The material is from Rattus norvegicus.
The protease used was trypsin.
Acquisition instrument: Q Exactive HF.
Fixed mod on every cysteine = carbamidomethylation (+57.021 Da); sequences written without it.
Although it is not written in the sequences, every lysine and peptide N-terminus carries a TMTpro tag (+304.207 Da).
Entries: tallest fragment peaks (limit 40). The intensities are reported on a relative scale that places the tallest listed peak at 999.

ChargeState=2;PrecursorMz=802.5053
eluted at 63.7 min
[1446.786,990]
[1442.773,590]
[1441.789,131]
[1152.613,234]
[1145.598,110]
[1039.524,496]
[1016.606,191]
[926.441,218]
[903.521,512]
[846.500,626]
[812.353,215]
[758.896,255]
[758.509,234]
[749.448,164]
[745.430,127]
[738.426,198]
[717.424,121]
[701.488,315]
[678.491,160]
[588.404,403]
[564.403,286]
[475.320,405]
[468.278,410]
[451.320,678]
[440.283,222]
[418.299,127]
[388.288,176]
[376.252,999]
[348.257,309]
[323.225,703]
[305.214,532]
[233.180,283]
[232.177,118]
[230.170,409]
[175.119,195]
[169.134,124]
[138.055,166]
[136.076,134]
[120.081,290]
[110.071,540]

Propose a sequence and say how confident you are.
AVILGPPGSGK (very high)

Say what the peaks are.
cleaved tag (305.214), a1 (348.257), b1 (376.252), y1 (451.320), b2 (475.320), b3 (588.404), b4 (701.488), y5 (749.448), b5 (758.509), y6 (846.500), y7 (903.521), y8 (1016.606)